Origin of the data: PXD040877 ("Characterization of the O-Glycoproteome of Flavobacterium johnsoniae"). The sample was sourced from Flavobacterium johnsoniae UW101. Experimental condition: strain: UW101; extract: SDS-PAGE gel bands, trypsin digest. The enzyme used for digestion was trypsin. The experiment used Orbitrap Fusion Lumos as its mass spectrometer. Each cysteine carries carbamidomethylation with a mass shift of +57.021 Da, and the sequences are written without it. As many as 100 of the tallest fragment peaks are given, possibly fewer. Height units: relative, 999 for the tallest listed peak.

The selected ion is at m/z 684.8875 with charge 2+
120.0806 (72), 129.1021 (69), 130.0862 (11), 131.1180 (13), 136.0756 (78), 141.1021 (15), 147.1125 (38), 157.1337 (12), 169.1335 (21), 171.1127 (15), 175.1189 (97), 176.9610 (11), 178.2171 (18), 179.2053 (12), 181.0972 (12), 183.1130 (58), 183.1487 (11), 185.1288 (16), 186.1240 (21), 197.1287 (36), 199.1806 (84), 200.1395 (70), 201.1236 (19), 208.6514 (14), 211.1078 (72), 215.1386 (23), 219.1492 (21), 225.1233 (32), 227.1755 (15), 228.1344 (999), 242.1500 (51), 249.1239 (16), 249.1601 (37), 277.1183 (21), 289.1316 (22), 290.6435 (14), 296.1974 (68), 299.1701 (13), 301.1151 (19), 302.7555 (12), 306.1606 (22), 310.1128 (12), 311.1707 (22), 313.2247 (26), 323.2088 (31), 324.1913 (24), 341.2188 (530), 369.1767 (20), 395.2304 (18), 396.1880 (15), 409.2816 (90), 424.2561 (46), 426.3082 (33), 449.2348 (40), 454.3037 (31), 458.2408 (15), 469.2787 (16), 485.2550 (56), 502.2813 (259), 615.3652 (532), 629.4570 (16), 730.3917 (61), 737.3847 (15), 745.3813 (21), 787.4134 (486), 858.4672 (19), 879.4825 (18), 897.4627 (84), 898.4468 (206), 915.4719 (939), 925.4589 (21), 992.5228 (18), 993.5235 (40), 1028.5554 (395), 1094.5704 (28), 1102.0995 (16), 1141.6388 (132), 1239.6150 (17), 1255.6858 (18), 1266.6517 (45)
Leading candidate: LNLIQGDIPVMR
Chance of being right: 99%
Next best: -
PTMs: none
Chemical formula: C60H105N17O17S
Monoisotopic mass: 1367.7595 Da
Precursor mass error: +0.7 ppm
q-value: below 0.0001
From protein: DUF306 domain-containing protein (Fjoh_0275, A5FNB6)
Protein positions: 127-138
Taxon: Flavobacterium johnsoniae
Precursor neutral mass: 1367.760 Da
Order not shown by the fragments: P9-V10
Interpreted peaks: 228.1344 -> b2, 915.4719 -> y8, 615.3652 -> y5, 341.2188 -> b3, 787.4134 -> y7, 1028.5554 -> y9, 502.2813 -> y4, 898.4468 -> y8-NH3, 1141.6388 -> y10, 175.1189 -> y1, 199.1806 -> int(LI-CO), 897.4627 -> y8-H2O, 211.1078 -> b2-NH3, 200.1395 -> a2, 730.3917 -> y6, 485.2550 -> y4-NH3, 242.1500 -> int(IQ), 449.2348 -> y8-H2O++, 197.1287 -> int(PV), 426.3082 -> a4, 454.3037 -> b4, 323.2088 -> b3-H2O, 313.2247 -> a3, 324.1913 -> b3-NH3, 306.1606 -> y2, 289.1316 -> y2-NH3, 169.1335 -> int(PV-CO), 301.1151 -> int(QGD), 1255.6858 -> y11, 469.2787 -> int(NLIQ), 227.1755 -> int(LI), 737.3847 -> b7-NH3, 458.2408 -> y8++, 299.1701 -> int(IQG)